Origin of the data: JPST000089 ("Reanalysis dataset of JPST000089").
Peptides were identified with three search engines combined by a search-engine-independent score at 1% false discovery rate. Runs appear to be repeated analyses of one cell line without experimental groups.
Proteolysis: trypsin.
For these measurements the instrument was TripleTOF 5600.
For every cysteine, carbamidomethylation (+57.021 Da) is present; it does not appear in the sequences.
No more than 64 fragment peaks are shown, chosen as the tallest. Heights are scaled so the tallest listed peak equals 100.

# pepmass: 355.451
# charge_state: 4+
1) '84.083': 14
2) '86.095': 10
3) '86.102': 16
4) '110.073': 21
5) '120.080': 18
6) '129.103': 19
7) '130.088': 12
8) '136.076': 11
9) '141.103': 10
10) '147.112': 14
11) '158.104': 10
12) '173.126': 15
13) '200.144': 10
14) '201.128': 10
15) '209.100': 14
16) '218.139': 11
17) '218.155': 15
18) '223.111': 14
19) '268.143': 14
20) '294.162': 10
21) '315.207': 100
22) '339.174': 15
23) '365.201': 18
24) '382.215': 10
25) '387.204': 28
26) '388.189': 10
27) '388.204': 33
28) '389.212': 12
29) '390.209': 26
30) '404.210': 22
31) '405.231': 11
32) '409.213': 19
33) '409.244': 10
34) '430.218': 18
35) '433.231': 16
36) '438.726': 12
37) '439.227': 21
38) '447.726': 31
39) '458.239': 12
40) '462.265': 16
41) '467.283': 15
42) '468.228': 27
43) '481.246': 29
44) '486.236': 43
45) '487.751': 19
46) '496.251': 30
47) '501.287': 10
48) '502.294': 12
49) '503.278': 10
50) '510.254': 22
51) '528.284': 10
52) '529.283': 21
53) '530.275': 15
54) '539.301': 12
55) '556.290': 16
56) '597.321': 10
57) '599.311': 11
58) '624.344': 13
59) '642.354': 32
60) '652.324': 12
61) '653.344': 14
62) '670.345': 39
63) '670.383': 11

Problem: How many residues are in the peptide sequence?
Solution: Its length is 13 residues.

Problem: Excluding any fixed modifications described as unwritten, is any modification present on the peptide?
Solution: No reportable modification.

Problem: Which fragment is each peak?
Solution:
  147.112 y1
  315.207 y3
  158.104 y3^2
  467.283 y9^2
  486.236 b4
  599.311 b5
  670.345 b6
  404.210 b7^2
  447.726 b8^2
  496.251 b9^2
  129.103 y1-18
  130.088 y1-17
  268.143 b2-18
  339.174 b3-18
  468.228 b4-18
  438.726 b8-18^2
  458.239 a4
  642.354 a6
  86.095 imm L/I
  110.073 imm H

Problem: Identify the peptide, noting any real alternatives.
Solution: ERAELAHSPLPAK - firm, 99%

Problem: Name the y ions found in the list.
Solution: y1, y3 and y9.

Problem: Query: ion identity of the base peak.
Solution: For m/z 315.207, the assignment is y3: the last 3 residues (PAK), charge 1+.